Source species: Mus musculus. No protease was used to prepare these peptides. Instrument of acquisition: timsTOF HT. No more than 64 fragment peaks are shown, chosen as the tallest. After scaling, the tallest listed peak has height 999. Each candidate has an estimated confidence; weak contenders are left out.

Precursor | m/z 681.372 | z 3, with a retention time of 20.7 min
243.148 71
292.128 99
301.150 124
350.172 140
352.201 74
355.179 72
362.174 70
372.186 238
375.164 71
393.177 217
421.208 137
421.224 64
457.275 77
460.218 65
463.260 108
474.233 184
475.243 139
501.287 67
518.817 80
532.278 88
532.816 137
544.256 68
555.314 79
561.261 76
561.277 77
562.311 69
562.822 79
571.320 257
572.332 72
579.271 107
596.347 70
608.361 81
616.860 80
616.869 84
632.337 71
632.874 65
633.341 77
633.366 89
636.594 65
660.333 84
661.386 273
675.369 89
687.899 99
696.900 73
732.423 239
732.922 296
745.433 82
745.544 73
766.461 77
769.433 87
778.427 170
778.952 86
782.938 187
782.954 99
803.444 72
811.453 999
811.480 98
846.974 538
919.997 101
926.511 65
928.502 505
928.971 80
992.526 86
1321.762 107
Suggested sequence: SVYAGTVPSRVPASVAKAPAN
Confidence: very high, 99%
Close rivals: n/a
Modified residues: none
Molecular formula: C90H148N26O28
Share of listed intensity explained: 54%
Backbone bonds with an ion: 10 of 20
Source protein: Mitochondrial antiviral-signaling protein (Mavs, Q8VCF0)
Position in protein: 330-350
Taxon: Mus musculus
Peak annotations: 301.150 [y3], 372.186 [y4], 571.320 [y6], 463.260 [y10++], 732.423 [y15++], 782.938 [y16++], 811.453 [y17++], 846.974 [y18++], 928.502 [y19++], 350.172 [b3], 421.208 [b4], 579.271 [b6], 919.997 [b19++], 460.218 [b5-H2O], 561.261 [b6-H2O], 660.333 [b7-H2O], 675.369 [precursor-H2O+++], 292.128 [internal-YAG], 393.177 [internal-YAGT], 732.922 [y15++ iso1]